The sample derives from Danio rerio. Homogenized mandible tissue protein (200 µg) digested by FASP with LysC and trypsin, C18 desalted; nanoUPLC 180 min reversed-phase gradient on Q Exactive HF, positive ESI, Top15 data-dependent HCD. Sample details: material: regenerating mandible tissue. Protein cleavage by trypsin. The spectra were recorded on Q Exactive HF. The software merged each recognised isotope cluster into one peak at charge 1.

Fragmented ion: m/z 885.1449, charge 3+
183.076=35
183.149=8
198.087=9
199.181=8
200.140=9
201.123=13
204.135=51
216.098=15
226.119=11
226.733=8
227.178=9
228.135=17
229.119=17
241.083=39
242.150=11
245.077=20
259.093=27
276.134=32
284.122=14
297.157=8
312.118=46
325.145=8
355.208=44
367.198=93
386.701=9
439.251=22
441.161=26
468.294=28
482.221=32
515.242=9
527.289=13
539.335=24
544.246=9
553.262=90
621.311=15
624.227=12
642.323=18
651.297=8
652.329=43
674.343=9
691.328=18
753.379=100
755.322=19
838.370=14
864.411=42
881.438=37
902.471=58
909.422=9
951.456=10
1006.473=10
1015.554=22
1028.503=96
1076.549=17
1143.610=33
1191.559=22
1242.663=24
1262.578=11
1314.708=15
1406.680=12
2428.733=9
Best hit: LPQTSFPLLDEVAVQLFIDHATAK, probability 90%
Mods: none | Elemental formula: C123H193N29O36 | Calculated monoisotopic mass: 2652.4163 Da | Precursor error: -1.3 ppm | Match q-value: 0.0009 | Protein: Myotubularin-related protein 5 isoform X1 (sbf1, A0A2R8PWA9) | Order not fixed by the main ion series: L1-S5, P7-A13, F17-I18, D19-K24
Annotation: y6 642.323 | y8 902.471 | y9 1015.554 | y10 1143.610 | y11 1242.663 | b5 527.289 | b6 674.343 | y2-H2O 200.140 | y2-NH3 201.123 | b7-H2O 753.379 | a2 183.149